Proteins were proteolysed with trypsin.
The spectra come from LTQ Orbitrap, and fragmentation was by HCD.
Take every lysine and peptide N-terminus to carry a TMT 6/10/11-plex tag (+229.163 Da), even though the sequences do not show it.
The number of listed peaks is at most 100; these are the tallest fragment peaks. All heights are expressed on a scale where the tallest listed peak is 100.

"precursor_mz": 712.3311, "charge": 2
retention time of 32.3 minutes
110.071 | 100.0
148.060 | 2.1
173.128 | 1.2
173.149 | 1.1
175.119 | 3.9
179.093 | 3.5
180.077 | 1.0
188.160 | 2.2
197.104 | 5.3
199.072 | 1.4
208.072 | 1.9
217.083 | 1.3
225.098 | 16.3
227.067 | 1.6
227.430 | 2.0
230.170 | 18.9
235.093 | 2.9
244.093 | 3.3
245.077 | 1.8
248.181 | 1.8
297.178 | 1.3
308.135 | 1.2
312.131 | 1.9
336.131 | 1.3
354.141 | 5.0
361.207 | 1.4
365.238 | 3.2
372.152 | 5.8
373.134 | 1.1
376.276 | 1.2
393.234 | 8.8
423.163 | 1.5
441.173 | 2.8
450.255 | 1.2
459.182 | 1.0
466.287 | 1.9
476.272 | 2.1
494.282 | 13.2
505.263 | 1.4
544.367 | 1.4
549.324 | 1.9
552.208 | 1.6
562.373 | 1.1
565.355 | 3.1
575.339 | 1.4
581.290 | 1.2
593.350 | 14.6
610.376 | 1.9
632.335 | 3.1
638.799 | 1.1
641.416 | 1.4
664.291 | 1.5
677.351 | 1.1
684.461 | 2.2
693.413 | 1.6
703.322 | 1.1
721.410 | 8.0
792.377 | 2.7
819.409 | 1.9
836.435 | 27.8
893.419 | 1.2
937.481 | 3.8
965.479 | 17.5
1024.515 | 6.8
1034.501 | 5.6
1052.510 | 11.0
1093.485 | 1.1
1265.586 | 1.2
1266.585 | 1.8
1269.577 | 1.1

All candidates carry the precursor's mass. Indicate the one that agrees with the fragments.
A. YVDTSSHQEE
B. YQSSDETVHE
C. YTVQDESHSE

Answer: C

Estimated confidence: 99%
Explained peaks: 110.071: immonium H, 148.060: y_1, 197.104: internal SH-CO, 217.083: y_2-H2O, 225.098: internal SH, 227.067: internal DE-H2O, 230.170: whole tag, 235.093: y_2, 244.093: internal QD, 245.077: internal DE, 312.131: internal SHS, 354.141: y_3-H2O, 365.238: a_1, 372.152: y_3, 373.134: internal QDE, 393.234: b_1, 441.173: y_4-H2O, 459.182: y_4, 466.287: a_2, 476.272: b_2-H2O, 494.282: b_2, 565.355: a_3, 575.339: b_3-H2O, 593.350: b_3, 638.799: b_9²⁺, 693.413: a_4, 703.322: parent-H2O²⁺, 721.410: b_4, 819.409: b_5-NH3, 836.435: b_5, 937.481: a_6, 965.479: b_6, 1024.515: a_7, 1034.501: b_7-H2O, 1052.510: b_7